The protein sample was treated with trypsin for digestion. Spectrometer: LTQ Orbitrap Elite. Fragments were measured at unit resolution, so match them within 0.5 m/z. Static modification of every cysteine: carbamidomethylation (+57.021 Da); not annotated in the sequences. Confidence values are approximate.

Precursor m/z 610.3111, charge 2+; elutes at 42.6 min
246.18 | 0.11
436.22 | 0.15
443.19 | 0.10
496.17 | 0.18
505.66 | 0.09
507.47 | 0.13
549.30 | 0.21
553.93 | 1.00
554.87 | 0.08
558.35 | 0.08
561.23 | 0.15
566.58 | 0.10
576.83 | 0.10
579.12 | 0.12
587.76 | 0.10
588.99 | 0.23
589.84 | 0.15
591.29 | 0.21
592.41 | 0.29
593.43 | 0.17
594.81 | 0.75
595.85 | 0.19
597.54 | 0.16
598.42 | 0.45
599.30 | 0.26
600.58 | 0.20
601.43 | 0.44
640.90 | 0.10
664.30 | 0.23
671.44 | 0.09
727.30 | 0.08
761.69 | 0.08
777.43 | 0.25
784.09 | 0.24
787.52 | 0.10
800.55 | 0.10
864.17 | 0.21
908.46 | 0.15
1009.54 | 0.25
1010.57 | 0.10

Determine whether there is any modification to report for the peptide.
No modifications to list.

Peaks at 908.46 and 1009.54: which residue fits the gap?
The spacing of 101.08 matches threonine (T), whose residue mass is 101.05.

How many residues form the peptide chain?
Residues: 10.

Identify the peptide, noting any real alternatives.
IPTMLDLCTR
Assignment confidence: 0.99

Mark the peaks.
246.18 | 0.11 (none)
436.22 | 0.15 (y3)
443.19 | 0.10 (b4)
496.17 | 0.18 (none)
505.66 | 0.09 (none)
507.47 | 0.13 (none)
549.30 | 0.21 (y4)
553.93 | 1.00 (y9^2)
554.87 | 0.08 (none)
558.35 | 0.08 (none)
561.23 | 0.15 (none)
566.58 | 0.10 (none)
576.83 | 0.10 (none)
579.12 | 0.12 (none)
587.76 | 0.10 (none)
588.99 | 0.23 (none)
589.84 | 0.15 (none)
591.29 | 0.21 (none)
592.41 | 0.29 (none)
593.43 | 0.17 (none)
594.81 | 0.75 (none)
595.85 | 0.19 (none)
597.54 | 0.16 (none)
598.42 | 0.45 (none)
599.30 | 0.26 (none)
600.58 | 0.20 (none)
601.43 | 0.44 (precursor-H2O^2)
640.90 | 0.10 (none)
664.30 | 0.23 (y5)
671.44 | 0.09 (b6)
727.30 | 0.08 (none)
761.69 | 0.08 (none)
777.43 | 0.25 (y6)
784.09 | 0.24 (none)
787.52 | 0.10 (none)
800.55 | 0.10 (none)
864.17 | 0.21 (none)
908.46 | 0.15 (y7)
1009.54 | 0.25 (y8)
1010.57 | 0.10 (y8 13C)

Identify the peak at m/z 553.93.
At m/z 553.93: y9^2, corresponding to the last 9 residues (PTMLDLCTR), charge 2+.